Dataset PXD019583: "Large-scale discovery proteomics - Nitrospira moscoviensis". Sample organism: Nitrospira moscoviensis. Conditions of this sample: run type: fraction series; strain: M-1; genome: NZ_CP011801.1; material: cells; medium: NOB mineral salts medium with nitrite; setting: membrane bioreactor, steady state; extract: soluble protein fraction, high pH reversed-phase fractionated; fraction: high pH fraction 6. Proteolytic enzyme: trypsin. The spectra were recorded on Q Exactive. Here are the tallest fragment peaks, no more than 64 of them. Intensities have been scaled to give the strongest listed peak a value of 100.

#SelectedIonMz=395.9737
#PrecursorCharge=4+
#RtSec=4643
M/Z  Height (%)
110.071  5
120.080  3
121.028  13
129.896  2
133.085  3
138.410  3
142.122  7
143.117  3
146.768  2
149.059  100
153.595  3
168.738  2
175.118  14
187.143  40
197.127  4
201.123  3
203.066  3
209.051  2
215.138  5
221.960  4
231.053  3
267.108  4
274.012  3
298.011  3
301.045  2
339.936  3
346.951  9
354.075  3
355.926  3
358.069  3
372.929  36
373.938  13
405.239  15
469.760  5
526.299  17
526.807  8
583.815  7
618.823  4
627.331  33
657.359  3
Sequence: ITLSDLEHEVLRR
Conf.: confident
Chemical formula: C68H117N21O22
Calculated mass: 1579.8682 Da
Backbone bonds with an ion: 7 of 12
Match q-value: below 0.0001
Organism: Nitrospira moscoviensis
Order not fixed by the main ion series: I1-T2, H8-R12
Peak labels: 110.071 is imm(H), 175.118 is y1, 187.143 is a2, 197.127 is b2-H2O, 215.138 is b2, 405.239 is y6^2+, 469.760 is y7^2+, 526.299 is y8^2+, 583.815 is y9^2+, 618.823 is y10-NH3^2+, 627.331 is y10^2+